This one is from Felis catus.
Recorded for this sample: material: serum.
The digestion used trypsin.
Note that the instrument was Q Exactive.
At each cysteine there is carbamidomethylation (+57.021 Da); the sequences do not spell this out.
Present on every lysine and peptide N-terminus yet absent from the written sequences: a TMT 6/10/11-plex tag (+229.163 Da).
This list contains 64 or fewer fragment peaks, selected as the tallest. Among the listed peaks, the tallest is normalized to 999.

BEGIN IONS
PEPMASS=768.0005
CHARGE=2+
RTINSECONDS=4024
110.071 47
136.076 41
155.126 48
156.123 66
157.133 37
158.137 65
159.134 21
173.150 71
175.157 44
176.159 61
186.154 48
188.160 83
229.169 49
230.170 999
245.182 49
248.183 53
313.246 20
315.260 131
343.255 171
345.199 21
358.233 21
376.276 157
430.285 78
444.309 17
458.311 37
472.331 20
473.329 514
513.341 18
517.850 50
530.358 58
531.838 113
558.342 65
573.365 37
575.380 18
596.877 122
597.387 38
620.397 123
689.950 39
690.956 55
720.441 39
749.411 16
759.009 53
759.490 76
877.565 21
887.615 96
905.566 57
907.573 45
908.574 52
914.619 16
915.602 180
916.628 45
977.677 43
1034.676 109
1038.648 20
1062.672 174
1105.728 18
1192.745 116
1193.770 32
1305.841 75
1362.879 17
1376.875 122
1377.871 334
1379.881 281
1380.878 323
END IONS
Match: LSQKFPK (99%)
Mods: only the fixed ones
Formula: C64[13C]12H126N13[15N]3O16
Calculated mass: 1533.9851 Da
Precursor mass error: +0.9 ppm
Explained intensity: 52%
Identified fragments:
intact tag: 230.17
a1: 315.26
b1: 343.26
y1: 376.28
b2: 430.29
y2: 473.33
b5 2+: 531.84
b3: 558.34
y6 2+: 596.88
y3: 620.40
prec-NH3 2+: 759.49
b4: 915.60
a5: 1034.68
b5: 1062.67
y6: 1192.75